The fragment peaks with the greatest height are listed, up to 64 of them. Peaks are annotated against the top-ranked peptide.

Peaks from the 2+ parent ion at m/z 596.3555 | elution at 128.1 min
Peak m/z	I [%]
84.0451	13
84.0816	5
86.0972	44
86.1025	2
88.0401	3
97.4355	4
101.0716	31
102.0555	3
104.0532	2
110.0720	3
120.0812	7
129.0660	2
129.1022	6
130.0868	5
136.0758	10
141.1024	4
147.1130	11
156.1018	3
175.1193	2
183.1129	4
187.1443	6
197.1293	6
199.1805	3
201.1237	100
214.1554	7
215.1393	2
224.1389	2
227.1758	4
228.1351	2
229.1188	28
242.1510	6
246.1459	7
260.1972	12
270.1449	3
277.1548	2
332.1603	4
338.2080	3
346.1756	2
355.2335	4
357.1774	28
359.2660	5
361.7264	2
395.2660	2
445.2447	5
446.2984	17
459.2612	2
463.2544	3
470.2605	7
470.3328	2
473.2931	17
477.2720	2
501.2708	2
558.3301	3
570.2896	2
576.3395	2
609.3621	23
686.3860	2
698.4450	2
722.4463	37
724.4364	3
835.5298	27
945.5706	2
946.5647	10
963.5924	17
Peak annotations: immonium Q-NH3 84.0451; immonium K-NH3 84.0816; immonium L/I 86.0972; a1 88.0401; immonium Q 101.0716; y1-H2O 129.1022; y1-NH3 130.0868; immonium Y 136.0758; y1 147.1130; int(IL-CO) 199.1805; a2 201.1237; int(IQ-CO) 214.1554; int(IL) 227.1758; b2 229.1188; int(IQ) 242.1510; y2 260.1972; int(LY) 277.1548; int(IQI) 355.2335; b3 357.1774; y3 359.2660; y6(2+) 361.7264; y4 446.2984; int(LYSV) 463.2544; b4 470.2605; y8-H2O(2+) 473.2931; int(ILYS) 477.2720; y5 609.3621; y6 722.4463; y7 835.5298; y8-H2O 945.5706; y8-NH3 946.5647; y8 963.5924
First choice: DIQILYSVLK (99%)
Formula: C56H94N12O16; Theoretical neutral mass: 1190.6911 Da; Error: +4.5 ppm; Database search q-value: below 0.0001; Species: Mus musculus

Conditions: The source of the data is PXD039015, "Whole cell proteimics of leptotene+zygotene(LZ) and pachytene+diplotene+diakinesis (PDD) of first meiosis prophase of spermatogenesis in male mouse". Taxonomy: Mus musculus. The protease used was trypsin. Recorded with HCD fragmentation (instrument: Q Exactive Plus).